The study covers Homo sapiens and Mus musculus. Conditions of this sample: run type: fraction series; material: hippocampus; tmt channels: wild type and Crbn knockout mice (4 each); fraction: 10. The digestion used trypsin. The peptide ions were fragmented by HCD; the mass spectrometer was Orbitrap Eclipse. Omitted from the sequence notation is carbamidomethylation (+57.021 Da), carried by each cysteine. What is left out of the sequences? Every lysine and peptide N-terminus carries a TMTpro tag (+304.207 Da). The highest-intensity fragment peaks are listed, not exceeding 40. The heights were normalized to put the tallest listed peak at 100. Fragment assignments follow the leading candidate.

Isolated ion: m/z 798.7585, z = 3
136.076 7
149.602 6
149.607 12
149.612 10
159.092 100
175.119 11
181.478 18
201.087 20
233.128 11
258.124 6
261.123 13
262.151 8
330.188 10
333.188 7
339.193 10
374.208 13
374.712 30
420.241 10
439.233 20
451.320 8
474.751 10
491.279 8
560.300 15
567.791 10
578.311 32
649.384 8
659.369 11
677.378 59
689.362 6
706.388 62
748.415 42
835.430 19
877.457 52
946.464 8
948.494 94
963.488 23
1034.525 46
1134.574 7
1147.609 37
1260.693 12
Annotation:
175.119,y1
262.151,y2
333.188,y3
706.388,y6
835.430,y7
963.488,y8
1034.525,y9
1147.609,y10
1260.693,y11
420.241,b1
491.279,b2
578.311,b3
677.378,b4
748.415,b5
877.457,b6
948.494,b7
1134.574,b8
689.362,y6-17
946.464,y8-17
560.300,b3-18
659.369,b4-18
649.384,a4
201.087,AE internal
233.128,PY-28 internal
258.124,AW internal
261.123,PY internal
374.208,PYL internal
136.076,imm(Y)
159.092,imm(W)
Call: DASVAEAWLIAQEPYLASR
Probability correct: 99%
Mods: only the fixed ones
Calculated monoisotopic mass: 2393.2552 Da
Backbone bonds with an ion: 16 of 18
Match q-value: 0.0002
Protein match: Spectrin beta chain, erythrocytic (Sptb, P15508)